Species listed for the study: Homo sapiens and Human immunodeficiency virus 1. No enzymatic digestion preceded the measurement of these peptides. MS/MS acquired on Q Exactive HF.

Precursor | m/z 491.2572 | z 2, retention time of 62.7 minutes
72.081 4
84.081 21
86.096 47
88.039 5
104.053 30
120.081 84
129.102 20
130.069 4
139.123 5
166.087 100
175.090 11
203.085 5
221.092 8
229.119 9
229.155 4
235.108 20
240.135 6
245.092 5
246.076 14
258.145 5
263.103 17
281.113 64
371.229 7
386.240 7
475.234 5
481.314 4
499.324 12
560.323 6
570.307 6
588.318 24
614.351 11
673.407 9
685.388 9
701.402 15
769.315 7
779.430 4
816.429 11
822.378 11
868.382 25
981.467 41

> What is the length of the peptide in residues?
Its length is 9 residues.

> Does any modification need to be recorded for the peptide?
No, none to report.

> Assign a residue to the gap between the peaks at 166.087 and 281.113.
The two peaks differ by 115.026; this matches aspartate (D), residue mass 115.027.

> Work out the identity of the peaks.
84.081 = imm(K-NH3), 86.096 = imm(L/I), 88.039 = imm(D), 104.053 = imm(M), 120.081 = imm(F), 166.087 = y1+, 175.090 = a2+, 203.085 = b2+, 229.119 = int(LD), 240.135 = int(GSL-H2O), 258.145 = int(GSL), 263.103 = y2-H2O+, 281.113 = y2+, 371.229 = int(GSLL), 386.240 = int(KGSL), 475.234 = b5+, 560.323 = a6+, 570.307 = b6-H2O+, 588.318 = b6+, 673.407 = a7+, 701.402 = b7+, 779.430 = y7+, 816.429 = b8+

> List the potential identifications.
MAKGSLLDF, 0.99

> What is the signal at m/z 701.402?
The ion at m/z 701.402 is b7+, corresponding to the first 7 residues (MAKGSLL), charge 1+.